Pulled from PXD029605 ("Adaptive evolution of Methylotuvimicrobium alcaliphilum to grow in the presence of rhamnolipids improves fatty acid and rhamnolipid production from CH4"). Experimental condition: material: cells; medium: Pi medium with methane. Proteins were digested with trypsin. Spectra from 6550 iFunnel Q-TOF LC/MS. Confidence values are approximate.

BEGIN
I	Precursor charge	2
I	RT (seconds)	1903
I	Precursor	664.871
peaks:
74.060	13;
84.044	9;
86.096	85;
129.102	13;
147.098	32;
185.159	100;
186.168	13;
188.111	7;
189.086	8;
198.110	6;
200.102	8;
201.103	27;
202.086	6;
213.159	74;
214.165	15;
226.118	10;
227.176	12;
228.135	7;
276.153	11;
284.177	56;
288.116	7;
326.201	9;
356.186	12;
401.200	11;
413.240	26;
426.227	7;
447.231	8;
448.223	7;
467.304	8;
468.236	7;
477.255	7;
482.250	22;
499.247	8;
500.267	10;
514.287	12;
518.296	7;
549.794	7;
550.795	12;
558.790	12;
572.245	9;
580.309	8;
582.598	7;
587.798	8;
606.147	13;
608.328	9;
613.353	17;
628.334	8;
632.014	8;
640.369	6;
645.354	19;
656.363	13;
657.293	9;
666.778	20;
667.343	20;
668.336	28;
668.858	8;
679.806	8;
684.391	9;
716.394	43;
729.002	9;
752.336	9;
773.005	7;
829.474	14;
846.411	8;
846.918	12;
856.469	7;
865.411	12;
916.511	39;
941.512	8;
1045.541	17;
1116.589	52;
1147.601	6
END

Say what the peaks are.
276.153 y(2), 645.354 y(5), 716.394 y(6), 829.474 y(7), 916.511 y(8), 1045.541 y(9), 1116.589 y(10), 558.790 y(10)++, 608.328 y(11)++, 213.159 b(2), 413.240 b(4), 500.267 b(5), 613.353 b(6), 684.391 b(7), 129.102 y(1)-H2O, 628.334 y(5)-NH3, 549.794 y(10)-H2O++, 656.363 parent-NH3++, 288.116 AES internal, 401.200 AESI internal, 499.247 QQLE internal, 84.044 immonium E-H2O, 86.096 immonium L/I

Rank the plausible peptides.
LVAESIAQQLEK [almost certain, 99%]